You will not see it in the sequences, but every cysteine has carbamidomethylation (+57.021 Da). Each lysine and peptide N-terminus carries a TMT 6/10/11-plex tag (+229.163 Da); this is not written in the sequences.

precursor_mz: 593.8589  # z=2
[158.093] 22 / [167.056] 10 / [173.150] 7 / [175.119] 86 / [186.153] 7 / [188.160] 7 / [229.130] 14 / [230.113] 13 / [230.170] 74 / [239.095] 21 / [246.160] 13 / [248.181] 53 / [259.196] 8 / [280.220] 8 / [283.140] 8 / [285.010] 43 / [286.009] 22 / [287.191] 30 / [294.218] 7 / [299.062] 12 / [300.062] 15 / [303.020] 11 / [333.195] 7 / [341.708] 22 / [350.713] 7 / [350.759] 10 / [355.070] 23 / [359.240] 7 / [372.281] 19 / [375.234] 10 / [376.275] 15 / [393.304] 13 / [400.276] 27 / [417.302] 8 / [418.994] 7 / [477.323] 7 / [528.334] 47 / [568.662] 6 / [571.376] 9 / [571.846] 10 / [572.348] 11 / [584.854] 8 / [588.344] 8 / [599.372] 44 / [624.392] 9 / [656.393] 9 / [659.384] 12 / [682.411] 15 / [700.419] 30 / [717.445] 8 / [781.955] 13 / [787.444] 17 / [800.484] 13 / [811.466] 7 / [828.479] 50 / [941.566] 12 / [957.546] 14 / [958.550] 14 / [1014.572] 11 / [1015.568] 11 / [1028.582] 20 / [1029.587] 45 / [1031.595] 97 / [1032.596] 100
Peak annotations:
y1-NH3+: 158.093
y1+: 175.119
y2-NH3+: 229.130
intact tag: 230.170
a1+: 259.196
b1+: 287.191
y3+: 359.240
a2+: 372.281
b2+: 400.276
b3+: 528.334
a4+: 571.376
prec-H2O++: 584.854
y5+: 588.344
b4+: 599.372
y6+: 659.384
b5-H2O+: 682.411
b5+: 700.419
y7+: 787.444
a6+: 800.484
b6+: 828.479
b7+: 941.566
Rank 1: GLQATQLAR - 99%
Mods: only the fixed ones
Precursor error: -0.0 ppm
Intensity explained: 42%
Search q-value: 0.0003
Protein match: Thiosulfate:glutathione sulfurtransferase (TSTD1, Q8NFU3)
Position in protein: 85-93
Taxon: Homo sapiens
Order not shown by the fragments: none

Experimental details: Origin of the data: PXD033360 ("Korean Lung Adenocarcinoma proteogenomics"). The sample analysed here came from Homo sapiens. Recorded for this sample: material: lung tissue; clinical group: never-smoker lung adenocarcinoma without EGFR or ALK alteration; extract: tryptic peptides, high-pH reversed-phase fraction, global proteome; fraction: 23. Proteins were subjected to digestion with trypsin. The fragmentation method was HCD, and the measurements were made on Q Exactive.